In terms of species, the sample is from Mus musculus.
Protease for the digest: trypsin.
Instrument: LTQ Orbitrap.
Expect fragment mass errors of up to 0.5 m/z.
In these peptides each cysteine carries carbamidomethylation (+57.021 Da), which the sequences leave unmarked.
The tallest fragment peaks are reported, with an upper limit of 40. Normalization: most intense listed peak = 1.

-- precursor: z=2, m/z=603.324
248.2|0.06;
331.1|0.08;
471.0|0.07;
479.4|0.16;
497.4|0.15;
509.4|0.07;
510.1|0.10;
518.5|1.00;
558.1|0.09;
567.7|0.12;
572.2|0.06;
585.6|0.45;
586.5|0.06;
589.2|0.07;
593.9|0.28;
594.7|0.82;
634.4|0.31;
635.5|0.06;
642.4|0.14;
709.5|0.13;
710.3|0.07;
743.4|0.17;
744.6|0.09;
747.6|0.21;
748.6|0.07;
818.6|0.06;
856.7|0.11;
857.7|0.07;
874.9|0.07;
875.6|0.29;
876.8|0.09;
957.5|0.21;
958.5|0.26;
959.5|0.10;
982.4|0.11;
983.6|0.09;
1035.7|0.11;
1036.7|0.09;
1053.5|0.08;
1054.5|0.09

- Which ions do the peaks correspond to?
  y6 at 747.6, b7 at 558.1, y8 or b10 at 875.6, precursor-H2O 2+ at 594.7, y6 iso1 at 748.6

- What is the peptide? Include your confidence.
  * GESGGAVFLGRR 0.98

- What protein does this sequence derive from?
  Complement C2 (C2, P21180), residues 687 to 698.